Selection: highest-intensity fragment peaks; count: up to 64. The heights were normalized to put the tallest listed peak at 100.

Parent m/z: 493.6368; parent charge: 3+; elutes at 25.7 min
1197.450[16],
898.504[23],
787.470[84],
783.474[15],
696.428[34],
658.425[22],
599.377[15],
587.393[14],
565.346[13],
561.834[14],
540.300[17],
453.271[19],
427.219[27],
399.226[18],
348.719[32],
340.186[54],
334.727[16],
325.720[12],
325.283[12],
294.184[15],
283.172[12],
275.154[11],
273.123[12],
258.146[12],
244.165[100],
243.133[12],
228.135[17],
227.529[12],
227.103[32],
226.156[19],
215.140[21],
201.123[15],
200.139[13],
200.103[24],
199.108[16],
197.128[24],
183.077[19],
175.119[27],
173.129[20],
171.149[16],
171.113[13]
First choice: KKQPTISPELIPK (confidence 0.90)
Formula: C68H119N17O19 | Intensity explained: 40% | Bond coverage: 5 of 12 | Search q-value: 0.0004
Fragment annotation: 226.156 = y2-H2O | 244.165 = y2 | 283.172 = b5-H2O 2+ | 340.186 = int. PEL | 348.719 = b6 2+ | 399.226 = int. PTIS | 427.219 = int. ISPE | 453.271 = int. PELI | 561.834 = b10 2+ | 565.346 = b5-H2O | 599.377 = y5 | 696.428 = b6 | 783.474 = b7

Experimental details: The sample: organism: Plasmodium falciparum. Peptides were produced with trypsin as the protease. How were the ions fragmented? By HCD.